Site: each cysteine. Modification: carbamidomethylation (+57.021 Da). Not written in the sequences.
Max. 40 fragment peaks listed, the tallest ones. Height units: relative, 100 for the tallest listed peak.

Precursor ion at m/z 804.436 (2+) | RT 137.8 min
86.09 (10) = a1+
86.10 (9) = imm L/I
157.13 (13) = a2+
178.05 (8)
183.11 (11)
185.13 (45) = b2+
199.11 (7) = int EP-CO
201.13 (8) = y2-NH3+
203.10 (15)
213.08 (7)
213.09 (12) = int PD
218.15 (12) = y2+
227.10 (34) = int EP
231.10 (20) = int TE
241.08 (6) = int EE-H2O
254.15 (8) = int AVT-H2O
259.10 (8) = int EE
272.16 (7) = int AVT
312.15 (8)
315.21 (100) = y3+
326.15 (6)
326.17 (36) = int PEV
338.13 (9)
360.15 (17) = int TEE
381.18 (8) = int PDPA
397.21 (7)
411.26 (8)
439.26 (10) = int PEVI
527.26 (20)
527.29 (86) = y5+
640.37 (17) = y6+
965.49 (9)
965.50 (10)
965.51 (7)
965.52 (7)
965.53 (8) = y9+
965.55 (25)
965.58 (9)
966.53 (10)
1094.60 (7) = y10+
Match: IAVTEEPEVIPDPAK
P(correct): 0.99
Modifications: none; Calculated monoisotopic mass: 1606.8454 Da; Share of listed intensity explained: 74%; Backbone bonds with an ion: 7 of 14; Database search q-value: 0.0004; Neutral mass: 1606.857 Da

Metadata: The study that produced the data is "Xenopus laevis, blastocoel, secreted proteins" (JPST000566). The biological material was derived from Xenopus laevis. The protease here was trypsin.